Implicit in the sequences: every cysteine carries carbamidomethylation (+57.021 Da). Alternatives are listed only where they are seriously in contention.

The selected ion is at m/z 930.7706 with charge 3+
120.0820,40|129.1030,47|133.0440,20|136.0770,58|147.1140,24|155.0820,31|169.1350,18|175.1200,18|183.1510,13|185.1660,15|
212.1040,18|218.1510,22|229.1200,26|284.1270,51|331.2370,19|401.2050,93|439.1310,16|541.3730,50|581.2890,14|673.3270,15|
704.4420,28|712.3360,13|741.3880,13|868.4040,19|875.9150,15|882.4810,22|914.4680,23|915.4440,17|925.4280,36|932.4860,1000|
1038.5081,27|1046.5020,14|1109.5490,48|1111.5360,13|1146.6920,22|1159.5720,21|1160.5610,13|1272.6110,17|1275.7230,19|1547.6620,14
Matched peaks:
mz,ion
401.2050,y(4)
136.0770,Imm-Y
1109.5490,b(11)
925.4280,b(9)
1038.5081,b(10)
229.1200,y(2)-H2O
133.0440,a(1)
868.4040,b(8)
1272.6110,b(12)
1547.6620,b(14)
581.2890,b(5)
Suggested sequence: CVAHLTGEGIAYCDLGPVDTM[Oxidation]LPGEV
How sure: high, 90%
Also possible: none
Modifications: oxidation on M21
Formula: C119H188N30O41S3
Precursor mass error: +6.8 ppm
Share of listed intensity explained: 19%
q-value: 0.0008
Precursor neutral mass: 2789.290 Da

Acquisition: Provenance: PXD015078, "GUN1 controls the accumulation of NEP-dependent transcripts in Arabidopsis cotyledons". Source species: Arabidopsis thaliana. Sample conditions: strain: Col-0; genotype: wild type; material: seedlings (cotyledons); treatment: none (no lincomycin); time: 6 days after sowing; extract: soluble protein fraction. The peptides come from proteins digested with trypsin. Acquisition was done on Q Exactive.